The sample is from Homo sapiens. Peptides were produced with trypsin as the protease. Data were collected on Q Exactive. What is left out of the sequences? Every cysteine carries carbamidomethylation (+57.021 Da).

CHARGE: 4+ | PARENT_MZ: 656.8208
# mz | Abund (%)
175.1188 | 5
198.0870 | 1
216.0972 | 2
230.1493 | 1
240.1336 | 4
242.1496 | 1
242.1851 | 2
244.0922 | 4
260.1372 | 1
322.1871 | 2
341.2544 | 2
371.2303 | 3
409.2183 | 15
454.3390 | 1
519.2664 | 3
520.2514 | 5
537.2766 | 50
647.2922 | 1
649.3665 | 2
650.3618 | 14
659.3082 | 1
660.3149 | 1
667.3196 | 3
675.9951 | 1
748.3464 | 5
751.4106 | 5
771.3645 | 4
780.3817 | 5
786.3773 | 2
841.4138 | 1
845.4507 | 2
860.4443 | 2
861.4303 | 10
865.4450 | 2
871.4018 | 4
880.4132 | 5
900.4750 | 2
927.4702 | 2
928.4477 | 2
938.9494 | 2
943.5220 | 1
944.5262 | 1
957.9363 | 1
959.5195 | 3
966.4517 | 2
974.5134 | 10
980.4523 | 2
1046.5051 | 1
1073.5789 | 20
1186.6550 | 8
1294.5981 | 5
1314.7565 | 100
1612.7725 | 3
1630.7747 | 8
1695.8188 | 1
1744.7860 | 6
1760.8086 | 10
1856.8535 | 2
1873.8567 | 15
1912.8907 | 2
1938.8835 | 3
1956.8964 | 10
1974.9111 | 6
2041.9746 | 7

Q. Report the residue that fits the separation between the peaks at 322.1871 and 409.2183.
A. Gap of 87.0312 observed, consistent with residue mass 87.0320 for serine (S).

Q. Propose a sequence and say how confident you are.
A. EKLQEEM[+15.9949]LQREEAENTLQSFR (prob. 0.99)

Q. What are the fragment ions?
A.
m/z 175.1188: y_1
m/z 322.1871: y_2
m/z 409.2183: y_3
m/z 537.2766: y_4
m/z 650.3618: y_5
m/z 751.4106: y_6
m/z 865.4450: y_7
m/z 371.2303: b_3
m/z 1630.7747: b_13
m/z 880.4132: b_14^2
m/z 1873.8567: b_15
m/z 1974.9111: b_16
m/z 519.2664: y_4-H2O
m/z 520.2514: y_4-NH3
m/z 260.1372: y_4-H2O^2
m/z 240.1336: b_2-H2O
m/z 771.3645: b_12-H2O^2
m/z 1612.7725: b_13-H2O
m/z 1695.8188: b_14-CH4SO
m/z 871.4018: b_14-H2O^2
m/z 1956.8964: b_16-H2O
m/z 230.1493: a_2
m/z 198.0870: internal-NT-H2O
m/z 216.0972: internal-NT
m/z 242.1496: internal-LQ
m/z 242.1851: internal-KL
m/z 244.0922: internal-EN

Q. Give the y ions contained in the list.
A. y1, y2, y3, y4, y5, y6 and y7.